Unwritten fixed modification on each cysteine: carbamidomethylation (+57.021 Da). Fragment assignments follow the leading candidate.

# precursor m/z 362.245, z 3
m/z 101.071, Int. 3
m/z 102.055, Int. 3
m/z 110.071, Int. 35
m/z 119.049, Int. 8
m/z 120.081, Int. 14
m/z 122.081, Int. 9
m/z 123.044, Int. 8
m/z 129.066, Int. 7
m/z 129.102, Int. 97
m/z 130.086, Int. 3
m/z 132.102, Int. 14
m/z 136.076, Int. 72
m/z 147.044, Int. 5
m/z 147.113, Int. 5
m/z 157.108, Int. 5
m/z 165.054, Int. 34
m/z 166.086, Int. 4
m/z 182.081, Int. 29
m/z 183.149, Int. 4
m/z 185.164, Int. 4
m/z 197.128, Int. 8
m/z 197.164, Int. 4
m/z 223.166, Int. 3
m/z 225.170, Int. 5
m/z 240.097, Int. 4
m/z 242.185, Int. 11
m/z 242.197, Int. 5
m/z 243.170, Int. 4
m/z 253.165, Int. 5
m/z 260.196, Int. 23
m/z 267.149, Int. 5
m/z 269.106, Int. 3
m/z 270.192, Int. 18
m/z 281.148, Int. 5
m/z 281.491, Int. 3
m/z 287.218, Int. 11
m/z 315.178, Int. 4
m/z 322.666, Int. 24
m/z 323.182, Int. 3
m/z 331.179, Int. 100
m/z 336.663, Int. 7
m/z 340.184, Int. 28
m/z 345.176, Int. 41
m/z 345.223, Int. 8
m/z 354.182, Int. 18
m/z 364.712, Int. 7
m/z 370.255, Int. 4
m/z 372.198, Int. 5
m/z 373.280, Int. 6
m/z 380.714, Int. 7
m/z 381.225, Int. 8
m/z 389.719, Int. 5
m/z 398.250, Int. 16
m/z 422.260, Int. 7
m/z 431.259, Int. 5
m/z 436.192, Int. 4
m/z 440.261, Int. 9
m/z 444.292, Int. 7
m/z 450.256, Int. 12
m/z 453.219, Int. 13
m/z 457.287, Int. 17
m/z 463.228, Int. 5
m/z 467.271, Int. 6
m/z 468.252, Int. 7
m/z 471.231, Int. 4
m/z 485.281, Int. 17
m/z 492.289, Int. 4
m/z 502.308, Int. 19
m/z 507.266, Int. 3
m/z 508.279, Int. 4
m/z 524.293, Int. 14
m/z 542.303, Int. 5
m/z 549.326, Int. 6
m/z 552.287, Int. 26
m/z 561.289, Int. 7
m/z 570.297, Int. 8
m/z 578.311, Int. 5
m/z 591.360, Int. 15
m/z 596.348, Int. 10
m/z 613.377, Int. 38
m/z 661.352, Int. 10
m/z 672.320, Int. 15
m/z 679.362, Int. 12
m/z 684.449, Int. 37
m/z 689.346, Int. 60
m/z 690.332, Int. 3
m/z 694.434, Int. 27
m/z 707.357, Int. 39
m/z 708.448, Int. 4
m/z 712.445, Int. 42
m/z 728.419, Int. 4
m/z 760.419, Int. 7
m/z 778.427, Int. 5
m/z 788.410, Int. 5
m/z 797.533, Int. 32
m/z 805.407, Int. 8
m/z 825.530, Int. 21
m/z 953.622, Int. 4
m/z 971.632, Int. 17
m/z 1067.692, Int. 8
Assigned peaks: 132.102 y1, 260.196 y2, 373.280 y3, 270.192 b2, 398.250 b3, 485.281 b4, 613.377 b5, 712.445 b6, 825.530 b7, 953.622 b8, 242.185 y2-18, 243.170 y2-17, 253.165 b2-17, 381.225 b3-17, 467.271 b4-18, 468.252 b4-17, 596.348 b5-17, 694.434 b6-18, 242.197 a2, 370.255 a3, 457.287 a4, 684.449 a6, 797.533 a7, 101.071 immonium Q
Suggested sequence: RLQSKVLKL, probability 99%
Chemical formula: C49H93N15O12 | Calculated mass: 1083.7128 Da | Bonds covered: 7 of 8 | Protein: Eukaryotic peptide chain release factor subunit 1 (ETF1, P62495)

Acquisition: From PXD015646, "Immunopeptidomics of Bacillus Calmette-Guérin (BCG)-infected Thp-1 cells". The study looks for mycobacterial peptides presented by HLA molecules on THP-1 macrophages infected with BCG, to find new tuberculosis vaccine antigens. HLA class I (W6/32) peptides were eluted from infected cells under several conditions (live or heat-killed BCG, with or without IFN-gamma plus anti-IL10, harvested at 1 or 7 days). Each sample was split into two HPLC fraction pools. Conditions of this sample: organism: Homo sapiens infected with Mycobacterium bovis BCG; strain: THP-1; material: macrophage-like cells (PMA-differentiated); treatment: infection with BCG-GFP; extract: HLA class I-bound peptides (W6/32 immunoprecipitation); fraction: pooled odd HPLC fractions. The peptides were analyzed without enzymatic digestion. Recorded on Orbitrap Fusion Lumos.